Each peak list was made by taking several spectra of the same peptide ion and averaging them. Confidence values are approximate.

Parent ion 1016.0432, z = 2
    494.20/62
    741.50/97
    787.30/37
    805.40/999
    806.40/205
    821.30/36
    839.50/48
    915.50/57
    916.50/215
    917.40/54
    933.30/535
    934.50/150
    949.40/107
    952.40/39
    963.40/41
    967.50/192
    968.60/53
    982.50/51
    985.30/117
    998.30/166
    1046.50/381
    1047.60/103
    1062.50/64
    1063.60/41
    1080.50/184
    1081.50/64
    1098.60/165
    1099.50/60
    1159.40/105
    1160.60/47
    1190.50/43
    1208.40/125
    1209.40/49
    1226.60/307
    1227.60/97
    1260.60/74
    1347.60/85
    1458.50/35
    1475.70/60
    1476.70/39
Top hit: LLETVQSTIIQPTIDGM[Oxidation]R (fairly confident)
Modified residues: oxidation on M17
Elemental formula: C87H151N23O30S
Theoretical neutral mass: 2030.0718 Da
Protein: Bifunctional purine biosynthetic protein ADE1 (ade1, P20772)
Location: 249-266
Taxon: Schizosaccharomyces pombe
Order not shown by the fragments: L1-V5, P12-I14, D15-R18
Fragment matches: 494.20 (y4), 805.40 (y7), 933.30 (y8), 1046.50 (y9), 1159.40 (y10), 1260.60 (y11), 1347.60 (y12), 1475.70 (y13), 1098.60 (b10), 1226.60 (b11), 787.30 (y7-H2O), 915.50 (y8-H2O), 967.50 (b9-H2O), 1080.50 (b10-H2O), 806.40 (y7 M+1), 1047.60 (y9 M+1), 1099.50 (b10 M+1), 1160.60 (y10 M+1), 1227.60 (b11 M+1), 1476.70 (y13 M+1)

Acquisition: The biological source of the sample is Schizosaccharomyces pombe. Fragmentation was done with CID. Fragments were measured at unit resolution, so match them within 0.5 m/z.